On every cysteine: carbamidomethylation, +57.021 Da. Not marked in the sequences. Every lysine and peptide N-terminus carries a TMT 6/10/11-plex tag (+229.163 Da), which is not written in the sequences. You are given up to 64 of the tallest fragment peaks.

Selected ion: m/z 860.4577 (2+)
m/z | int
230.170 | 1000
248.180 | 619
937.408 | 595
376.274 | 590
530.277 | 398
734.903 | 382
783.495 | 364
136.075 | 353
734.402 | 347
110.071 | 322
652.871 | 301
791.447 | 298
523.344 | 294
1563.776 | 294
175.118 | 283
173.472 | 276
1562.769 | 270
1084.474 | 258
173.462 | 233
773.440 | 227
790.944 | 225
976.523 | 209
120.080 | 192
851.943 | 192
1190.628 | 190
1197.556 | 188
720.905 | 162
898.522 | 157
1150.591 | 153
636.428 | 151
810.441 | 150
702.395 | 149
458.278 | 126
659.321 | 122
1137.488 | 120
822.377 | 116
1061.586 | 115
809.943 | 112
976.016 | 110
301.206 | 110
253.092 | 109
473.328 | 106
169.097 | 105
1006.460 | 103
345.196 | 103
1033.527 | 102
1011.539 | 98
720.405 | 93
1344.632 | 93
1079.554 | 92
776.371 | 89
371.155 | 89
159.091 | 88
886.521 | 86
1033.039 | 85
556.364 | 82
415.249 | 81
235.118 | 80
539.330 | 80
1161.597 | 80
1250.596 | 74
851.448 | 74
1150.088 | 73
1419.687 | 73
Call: ANDEYDFLFK
Assignment confidence: strong
PTMs: only the fixed ones
Chemical formula: C75[13C]8H120N14[15N]2O23
Mass error: +5.1 ppm
Matched intensity: 44%
Bond coverage: 9 of 9
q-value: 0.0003
Protein: Putative GTP-binding protein (CTHT_0004810, G0RXZ2)
Position in protein: 2-11
Species: Chaetomium thermophilum
Order not shown by the fragments: none
Annotated peaks: 120.080 imm(F), 136.075 imm(Y), 230.170 whole tag, 301.206 b1, 376.274 y1, 415.249 b2, 523.344 y2, 530.277 b3, 636.428 y3, 659.321 b4, 783.495 y4, 822.377 b5, 851.448 prec-H2O 2+, 851.943 prec-NH3 2+, 898.522 y5, 937.408 b6, 1061.586 y6, 1084.474 b7, 1190.628 y7, 1197.556 b8, 1344.632 b9, 1419.687 y9

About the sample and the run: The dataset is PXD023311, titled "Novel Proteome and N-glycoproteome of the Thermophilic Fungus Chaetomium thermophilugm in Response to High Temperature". The sample was prepared from Thermochaetoides thermophila. Sample details: strain: CGMCC 3.17990; material: mycelium; medium: CCM medium; time: 3 days growth; temperature: 30, 50 and 55 °C mixed in one TMT set; fraction: 13. The digestion used trypsin. Peptides were fragmented with HCD and the spectra were recorded on Q Exactive Plus.